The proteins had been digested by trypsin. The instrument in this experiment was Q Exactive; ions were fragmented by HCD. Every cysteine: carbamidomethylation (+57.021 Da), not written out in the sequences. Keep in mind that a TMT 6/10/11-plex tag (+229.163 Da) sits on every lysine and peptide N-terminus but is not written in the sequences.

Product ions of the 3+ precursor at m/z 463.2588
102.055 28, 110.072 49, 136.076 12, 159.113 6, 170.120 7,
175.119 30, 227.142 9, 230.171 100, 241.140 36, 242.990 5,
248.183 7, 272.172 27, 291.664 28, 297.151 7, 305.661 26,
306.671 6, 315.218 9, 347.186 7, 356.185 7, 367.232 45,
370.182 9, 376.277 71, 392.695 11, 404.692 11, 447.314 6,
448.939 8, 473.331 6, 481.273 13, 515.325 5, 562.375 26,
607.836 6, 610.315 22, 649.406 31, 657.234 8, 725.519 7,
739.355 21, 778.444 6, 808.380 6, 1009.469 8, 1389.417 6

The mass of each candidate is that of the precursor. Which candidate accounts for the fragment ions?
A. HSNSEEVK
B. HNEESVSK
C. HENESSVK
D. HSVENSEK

HNEESVSK, labeled B. Series b and y, matched ions: 3 for A, 11 for B, 9 for C and 2 for D.

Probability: 99%
Ions assigned: 102.055 E immonium, 110.072 H immonium, 230.171 tag ion, 241.140 b2^2, 297.151 b3-NH3^2, 305.661 b3^2, 367.232 b1, 370.182 b4^2, 376.277 y1, 404.692 b5-H2O^2, 481.273 b2, 562.375 y3, 610.315 b3, 649.406 y4, 739.355 b4, 778.444 y5, 808.380 b5-H2O